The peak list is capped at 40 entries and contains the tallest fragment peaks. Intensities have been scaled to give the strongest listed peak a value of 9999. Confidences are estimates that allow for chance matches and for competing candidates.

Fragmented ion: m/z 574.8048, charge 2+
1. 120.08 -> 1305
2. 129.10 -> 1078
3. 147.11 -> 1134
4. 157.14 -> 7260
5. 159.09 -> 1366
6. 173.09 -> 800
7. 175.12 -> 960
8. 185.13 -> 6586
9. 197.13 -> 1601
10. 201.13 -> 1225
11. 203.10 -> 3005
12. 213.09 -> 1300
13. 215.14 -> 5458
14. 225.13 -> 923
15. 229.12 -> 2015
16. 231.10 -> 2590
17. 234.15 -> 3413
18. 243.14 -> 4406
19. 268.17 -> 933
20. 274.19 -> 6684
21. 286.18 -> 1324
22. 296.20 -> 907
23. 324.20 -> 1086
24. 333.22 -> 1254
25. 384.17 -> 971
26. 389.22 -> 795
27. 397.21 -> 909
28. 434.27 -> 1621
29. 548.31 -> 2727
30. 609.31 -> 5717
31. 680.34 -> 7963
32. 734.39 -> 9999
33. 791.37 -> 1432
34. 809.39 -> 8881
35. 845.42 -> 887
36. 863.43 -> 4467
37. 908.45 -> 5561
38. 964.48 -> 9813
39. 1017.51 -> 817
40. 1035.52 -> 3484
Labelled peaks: y1 +K 147.11; y2 +S 234.15; y3 +V 333.22; y4 +T 434.27; y5 +N 548.31; y6 +W 734.39; y7 +E 863.43; y8 +T 964.48; y9 +A 1035.52; b2 +LA 185.13; b3 +T 286.18; y1-H2O 129.10; y7-H2O 845.42; y9-H2O 1017.51; b3-H2O 268.17; b4-H2O 397.21; a2 157.14; int AT 173.09; int TV 201.13; int TE-CO 203.10; int TE-H2O 213.09; int TE 231.10; immonium W 159.09
Peptide candidates: {"LATEWNTVSK": "near certain"}
Modified residues: none | Elemental formula: C51H81N13O17 | Matched intensity: 55%

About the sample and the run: Organism(s): Homo sapiens. MS2 fragmentation method: HCD.